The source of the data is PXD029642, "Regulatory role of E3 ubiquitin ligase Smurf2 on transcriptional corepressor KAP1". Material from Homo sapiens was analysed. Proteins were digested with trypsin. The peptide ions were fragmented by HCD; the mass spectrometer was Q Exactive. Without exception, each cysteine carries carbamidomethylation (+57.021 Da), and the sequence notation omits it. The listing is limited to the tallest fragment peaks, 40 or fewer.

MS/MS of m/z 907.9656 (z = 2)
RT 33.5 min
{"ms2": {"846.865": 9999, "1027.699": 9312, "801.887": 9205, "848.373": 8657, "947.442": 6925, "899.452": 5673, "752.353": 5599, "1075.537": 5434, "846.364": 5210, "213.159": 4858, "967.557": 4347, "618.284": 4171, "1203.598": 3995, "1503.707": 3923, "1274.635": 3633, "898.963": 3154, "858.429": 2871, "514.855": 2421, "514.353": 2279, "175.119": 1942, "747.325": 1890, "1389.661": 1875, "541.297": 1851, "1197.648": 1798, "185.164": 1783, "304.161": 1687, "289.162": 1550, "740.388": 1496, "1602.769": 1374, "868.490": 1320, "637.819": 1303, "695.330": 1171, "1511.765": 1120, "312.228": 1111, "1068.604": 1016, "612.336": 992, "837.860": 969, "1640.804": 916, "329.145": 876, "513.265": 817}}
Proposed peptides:
#1 VLVNDAQKVTEGQQ(+0.98)ER - likely
#2 VLVNDAQKVTEGQ(+0.98)QER - unlikely
The fragments leave the site open.
Taxon: Homo sapiens | Precursor neutral mass: 1813.917 Da
Interpreted peaks for the first candidate:
175.119,y1
185.164,a2
213.159,b2
304.161,y2
312.228,b3
329.145,internal VND
541.297,b5
612.336,b6
618.284,y5
637.819,y11(2+)
695.330,y12(2+)
740.388,b7
747.325,y6
752.353,y13(2+)
801.887,y14(2+)
848.373,y7
858.429,y15(2+)
868.490,b8
898.963,precursor-18(2+)
899.452,precursor-17(2+)
947.442,y8
967.557,b9
1068.604,b10
1075.537,y9
1197.648,b11
1203.598,y10
1274.635,y11
1389.661,y12
1503.707,y13
1511.765,b14
1602.769,y14
1640.804,b15